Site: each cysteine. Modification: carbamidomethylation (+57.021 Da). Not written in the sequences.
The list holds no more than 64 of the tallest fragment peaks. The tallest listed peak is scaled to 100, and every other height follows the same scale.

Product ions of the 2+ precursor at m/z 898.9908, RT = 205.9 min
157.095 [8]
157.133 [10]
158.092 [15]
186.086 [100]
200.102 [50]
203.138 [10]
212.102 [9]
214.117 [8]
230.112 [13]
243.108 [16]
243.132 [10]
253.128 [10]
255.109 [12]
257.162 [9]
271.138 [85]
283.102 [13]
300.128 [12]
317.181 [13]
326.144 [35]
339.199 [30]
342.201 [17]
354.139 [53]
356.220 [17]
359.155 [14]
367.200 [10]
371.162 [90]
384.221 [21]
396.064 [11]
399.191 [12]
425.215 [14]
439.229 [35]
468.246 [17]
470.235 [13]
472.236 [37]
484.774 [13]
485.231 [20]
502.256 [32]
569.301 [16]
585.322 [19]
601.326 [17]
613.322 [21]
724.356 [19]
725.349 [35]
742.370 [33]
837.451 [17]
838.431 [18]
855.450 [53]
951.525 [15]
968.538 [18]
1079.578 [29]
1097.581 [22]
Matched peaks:
mz,ion
203.138,y(2) +AL
317.181,y(3) +N
502.256,y(6) +GGA
601.326,y(7) +V
200.102,b(2) +QA
271.138,b(3) +A
384.221,b(4) +I
613.322,b(6) +TQ
742.370,b(7) +E
855.450,b(8) +I
968.538,b(9) +L
1097.581,b(10) +E
485.231,y(6)-NH3
253.128,b(3)-H2O
367.200,b(4)-NH3
468.246,b(5)-NH3
724.356,b(7)-H2O
725.349,b(7)-NH3
837.451,b(8)-H2O
838.431,b(8)-NH3
1079.578,b(10)-H2O
157.095,internal VG
158.092,internal AN-CO
186.086,internal AN
212.102,internal TQ-H2O
214.117,internal VGG
230.112,internal TQ
243.108,internal GAN
243.132,internal EI
300.128,internal GGAN
342.201,internal LEV
359.155,internal TQE
472.236,internal ITQE
Match: QAAITQEILEVVGGANAL
Assignment confidence: 99%
PTMs: none
Calculated mass: 1795.9680 Da
Precursor error: -0.5 ppm
Intensity explained: 66%
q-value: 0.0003

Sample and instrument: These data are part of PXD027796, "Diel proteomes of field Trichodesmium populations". Sample details: organism: Trichodesmium; material: colonies of mixed morphology; setting: open ocean surface, subtropical Atlantic; extract: SDS protein extract, tryptic digest. Digestion was done with trypsin. The instrument in this experiment was Q Exactive HF.